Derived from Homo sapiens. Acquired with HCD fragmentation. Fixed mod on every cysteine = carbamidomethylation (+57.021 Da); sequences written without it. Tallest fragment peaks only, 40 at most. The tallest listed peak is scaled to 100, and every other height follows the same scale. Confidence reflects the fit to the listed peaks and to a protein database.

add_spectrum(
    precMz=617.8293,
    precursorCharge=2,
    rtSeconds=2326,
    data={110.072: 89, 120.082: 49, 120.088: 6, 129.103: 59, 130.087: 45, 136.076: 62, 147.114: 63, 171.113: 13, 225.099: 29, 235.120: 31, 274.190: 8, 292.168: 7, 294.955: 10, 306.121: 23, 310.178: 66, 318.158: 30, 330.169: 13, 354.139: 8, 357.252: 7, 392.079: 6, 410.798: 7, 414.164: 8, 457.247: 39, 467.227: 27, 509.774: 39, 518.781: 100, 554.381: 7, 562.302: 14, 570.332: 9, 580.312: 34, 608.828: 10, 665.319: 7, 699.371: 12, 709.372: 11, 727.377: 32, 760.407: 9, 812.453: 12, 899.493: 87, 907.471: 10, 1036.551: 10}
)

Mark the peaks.
H immonium = 110.072, F immonium = 120.082, y1-H2O = 129.103, y1-NH3 = 130.087, Y immonium = 136.076, y1 = 147.114, a2 = 171.113, internal HS = 225.099, internal PH = 235.120, y2-H2O = 292.168, y2 = 310.178, b3-H2O = 318.158, internal SEI = 330.169, y3 = 457.247, internal HSEI = 467.227, y8-H2O(2+) = 509.774, y8(2+) = 518.781, y4 = 570.332, p-H2O(2+) = 608.828, b7-H2O = 760.407, y6 = 812.453, y7 = 899.493, b8-H2O = 907.471, y8 = 1036.551

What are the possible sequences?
{"TPHSEIIFYK": 0.99}

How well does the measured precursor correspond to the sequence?
Theory gives m/z 617.8270; the error is then +3.8 ppm.

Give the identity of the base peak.
m/z 518.781 is assigned as y8(2+), that is, the last 8 residues (HSEIIFYK), charge 2+.